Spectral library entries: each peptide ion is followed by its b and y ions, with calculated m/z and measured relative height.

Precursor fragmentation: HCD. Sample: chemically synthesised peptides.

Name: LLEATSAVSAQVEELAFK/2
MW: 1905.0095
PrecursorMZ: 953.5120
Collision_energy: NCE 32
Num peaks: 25
147.1128 13 y1
227.1754 83 b2
294.1812 21 y2
356.2180 44 b3
365.2183 27 y3
427.2551 18 b4
478.3024 28 y4
528.3028 9 b5
607.3450 26 y5
615.3348 5 b6
686.3719 8 b7
736.3876 27 y6
785.4404 4 b8
835.4560 19 y7
840.4280 1 y16++
963.5146 18 y8
1034.5516 32 y9
1071.5681 2 b11
1121.5837 100 y10
1220.6521 58 y11
1291.6892 28 y12
1378.7213 38 y13
1479.7689 24 y14
1550.8060 13 y15
1679.8486 6 y16

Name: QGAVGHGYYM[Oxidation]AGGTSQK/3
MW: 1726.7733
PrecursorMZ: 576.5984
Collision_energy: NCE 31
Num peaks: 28
147.1128 7 y1
186.0873 8 b2
257.1244 5 b3
275.1714 4 y2
324.6692 1 y7++
356.1928 1 b4
362.2034 5 y3
385.6826 1 b8++
398.1869 3 y8++
463.2511 3 y4
467.2143 2 b9++
479.7186 5 y9++
520.2725 10 y5
540.7320 2 b10++
577.2940 100 y6
607.2947 1 b7
648.3311 41 y7
658.2904 4 y12++
686.8011 9 y13++
736.3354 5 y14++
770.3580 2 b8
771.8539 8 y15++
795.3665 10 y8
800.3646 5 y16++
933.4213 2 b9
958.4299 5 y9
1121.4932 1 y10
1178.5146 4 y11

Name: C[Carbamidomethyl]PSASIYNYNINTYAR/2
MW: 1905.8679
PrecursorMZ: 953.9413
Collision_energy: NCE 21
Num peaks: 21
175.1190 7 y1
246.1561 11 y2
345.1227 14 b3
409.2194 10 y3
416.1598 33 b4
503.1919 29 b5
510.2671 10 y4
616.2759 67 b6
624.3100 45 y5
737.3940 13 y6
779.3392 33 b7
825.3995 14 y14++
851.4370 42 y7
893.3822 13 b8
1014.5003 40 y8
1056.4456 12 b9
1128.5432 65 y9
1283.5725 10 b11
1291.6066 100 y10
1404.6907 16 y11
1491.7227 37 y12

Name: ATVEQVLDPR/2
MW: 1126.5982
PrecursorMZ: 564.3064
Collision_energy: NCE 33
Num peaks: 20
173.0921 5 b2
175.1190 3 y1
272.1717 100 y2
300.1792 1 y5++
364.2085 1 y6++
387.1987 3 y3
401.2031 3 b4
428.7298 1 y7++
478.2640 1 y8++
500.2827 5 y4
528.7878 1 y9++
529.2617 2 b5
599.3511 7 y5
628.3301 2 b6
727.4097 10 y6
741.4141 1 b7
856.4411 12 b8
856.4523 12 y7
955.5208 5 y8
1056.5684 1 y9

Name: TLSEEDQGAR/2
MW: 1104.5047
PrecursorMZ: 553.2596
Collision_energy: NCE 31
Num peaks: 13
175.1190 3 y1
215.1390 29 b2
246.1561 1 y2
302.1711 4 b3
303.1775 5 y3
431.2361 9 y4
446.1938 4 y8++
502.7358 3 y9++
546.2631 9 y5
675.3057 17 y6
804.3483 14 y7
891.3802 100 y8
1004.4644 1 y9

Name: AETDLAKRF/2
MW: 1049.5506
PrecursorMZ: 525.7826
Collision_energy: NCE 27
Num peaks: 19
166.0863 10 y1
201.0870 52 b2
302.1347 11 b3
317.7054 7 y5++
322.1874 9 y2
375.2189 10 y6++
417.1616 14 b4
425.7427 100 y7++
443.2431 22 b8++
450.2823 13 y3
490.2640 26 y8++
521.3195 44 y4
530.2457 8 b5
601.2828 4 b6
634.4035 31 y5
749.4304 32 y6
850.4781 80 y7
885.4789 5 b8
979.5208 2 y8

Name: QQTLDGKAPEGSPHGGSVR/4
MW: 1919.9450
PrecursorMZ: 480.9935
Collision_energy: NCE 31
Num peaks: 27
175.1190 5 y1
257.1244 4 b2
306.6642 6 y6++
355.1906 17 y7++
358.1721 1 b3
360.5125 49 y11+++
384.1915 6 y12+++
386.2034 1 b7++
426.8898 3 y13+++
427.2174 19 y9++
445.8970 27 y14+++
475.2623 29 y5
484.2393 40 y15+++
491.7387 17 y10++
521.9340 17 y16+++
540.2651 100 y11++
555.6165 26 y17+++
575.7836 35 y12++
598.3027 4 y18+++
612.3212 7 y6
639.8311 2 y13++
668.3419 4 y14++
709.3740 16 y7
725.8553 7 y15++
853.4275 7 y9
982.4701 2 y10
1079.5228 4 y11

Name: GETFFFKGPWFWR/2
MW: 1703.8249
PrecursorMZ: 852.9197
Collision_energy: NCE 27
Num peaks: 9
175.1190 14 y1
288.1190 22 b3
582.2559 20 b5
709.3638 19 y10++
759.8877 17 y11++
791.3987 27 y5
848.4202 100 y6
976.5152 51 y7
1123.5836 49 y8

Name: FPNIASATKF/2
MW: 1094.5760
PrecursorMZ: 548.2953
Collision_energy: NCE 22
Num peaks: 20
166.0863 12 y1
245.1284 14 b2
294.1812 10 y2
359.1714 9 b3
395.2289 4 y3
426.2347 5 y8++
465.7558 15 b9++
466.2660 11 y4
472.2554 20 b4
474.7611 100 y9++
543.2925 11 b5
553.2980 15 y5
624.3351 39 y6
630.3246 3 b6
701.3617 6 b7
737.4192 8 y7
802.4094 20 b8
851.4622 31 y8
930.5043 10 b9
948.5149 11 y9

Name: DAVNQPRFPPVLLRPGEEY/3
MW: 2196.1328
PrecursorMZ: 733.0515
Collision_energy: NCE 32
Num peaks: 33
182.0812 21 y1
187.0713 37 b2
286.1397 16 b3
311.1237 2 y2
391.2012 5 b7++
400.1827 7 b4
464.7354 7 b8++
513.2618 9 b9++
528.2413 8 b5
561.7881 5 b10++
586.8192 4 y10++
594.2406 17 y5
611.3224 1 b11++
635.3455 30 y11++
750.3417 12 y6
781.3951 10 b7
786.9303 4 y13++
802.4570 22 b14++
835.4567 99 y14++
850.9834 2 b15++
863.4258 28 y7
899.4860 26 y15++
928.4636 28 b8
944.0154 10 b17++
956.5074 100 y16++
976.5098 36 y8
1006.0416 27 y17++
1008.5367 16 b18++
1025.5164 1 b9
1075.5782 12 y9
1172.6310 26 y10
1221.6375 5 b11
1269.6837 4 y11